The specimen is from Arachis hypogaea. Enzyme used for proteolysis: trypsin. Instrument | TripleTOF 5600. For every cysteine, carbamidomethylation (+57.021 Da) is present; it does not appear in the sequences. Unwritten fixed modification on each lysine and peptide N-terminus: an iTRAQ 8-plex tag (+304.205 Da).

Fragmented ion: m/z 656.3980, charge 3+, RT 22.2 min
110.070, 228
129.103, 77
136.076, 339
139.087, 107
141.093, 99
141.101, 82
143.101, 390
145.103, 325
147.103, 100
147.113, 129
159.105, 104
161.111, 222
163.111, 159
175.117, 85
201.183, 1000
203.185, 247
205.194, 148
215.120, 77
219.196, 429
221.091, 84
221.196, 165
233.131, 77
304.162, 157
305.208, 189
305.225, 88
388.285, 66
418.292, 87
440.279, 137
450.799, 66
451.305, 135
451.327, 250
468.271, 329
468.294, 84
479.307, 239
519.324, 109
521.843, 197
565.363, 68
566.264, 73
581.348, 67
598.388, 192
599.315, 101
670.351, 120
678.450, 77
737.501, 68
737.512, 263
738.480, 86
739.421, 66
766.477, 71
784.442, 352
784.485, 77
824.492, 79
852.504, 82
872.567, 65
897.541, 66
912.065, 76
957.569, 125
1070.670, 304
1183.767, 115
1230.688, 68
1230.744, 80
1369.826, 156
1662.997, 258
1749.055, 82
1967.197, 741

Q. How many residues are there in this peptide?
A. Residues: 9.

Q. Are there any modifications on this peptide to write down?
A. No modification to report.

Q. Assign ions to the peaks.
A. immonium Y = 136.076, b2++ = 450.799, y1 = 451.327, b3++ = 479.307, y2 = 598.388, b1 = 737.512, y4 = 784.442, a2 = 872.567, y5 = 897.541, b4 = 1070.670, b5 = 1183.767, y8 = 1230.688, b7 = 1369.826

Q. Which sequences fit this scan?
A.
1. KYGLIGEFK | 99%

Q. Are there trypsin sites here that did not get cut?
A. 1 in total, after K1.

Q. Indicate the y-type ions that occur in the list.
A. y1, y2, y4, y5 and y8.

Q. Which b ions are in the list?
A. b1, b2, b3, b4, b5 and b7.

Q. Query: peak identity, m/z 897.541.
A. What appears at m/z 897.541 is y5, namely the last 5 residues (IGEFK), charge 1+.